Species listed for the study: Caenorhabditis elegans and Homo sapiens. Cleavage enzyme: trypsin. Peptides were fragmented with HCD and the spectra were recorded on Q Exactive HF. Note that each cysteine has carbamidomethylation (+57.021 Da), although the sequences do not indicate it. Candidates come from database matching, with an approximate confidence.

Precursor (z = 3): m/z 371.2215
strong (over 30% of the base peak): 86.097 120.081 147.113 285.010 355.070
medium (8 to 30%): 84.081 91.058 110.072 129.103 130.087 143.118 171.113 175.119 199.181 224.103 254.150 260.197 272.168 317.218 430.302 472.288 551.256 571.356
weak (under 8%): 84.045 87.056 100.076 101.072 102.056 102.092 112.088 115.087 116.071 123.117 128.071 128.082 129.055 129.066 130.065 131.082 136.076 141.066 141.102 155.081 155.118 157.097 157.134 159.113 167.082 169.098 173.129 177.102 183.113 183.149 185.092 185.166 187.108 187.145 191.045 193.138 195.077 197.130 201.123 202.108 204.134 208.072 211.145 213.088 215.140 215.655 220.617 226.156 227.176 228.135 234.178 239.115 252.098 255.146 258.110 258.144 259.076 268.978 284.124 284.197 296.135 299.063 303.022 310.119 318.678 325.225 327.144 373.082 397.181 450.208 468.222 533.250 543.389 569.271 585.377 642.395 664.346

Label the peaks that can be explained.
mz,ion
147.113,y1
260.197,y2
317.218,y3
159.113,y3^2
430.302,y4
215.655,y4^2
543.389,y5
296.135,b3
397.181,b4
468.222,b5
569.271,b6
129.103,y1-H2O
130.087,y1-NH3
141.066,b2-H2O
450.208,b5-H2O
551.256,b6-H2O
664.346,b7-H2O
131.082,a2
284.197,internal-LLG
84.081,imm K-NH3
86.097,imm L/I
110.072,imm H

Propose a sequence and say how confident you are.
SAHTATLLGLK (99%)

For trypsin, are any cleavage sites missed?
None present.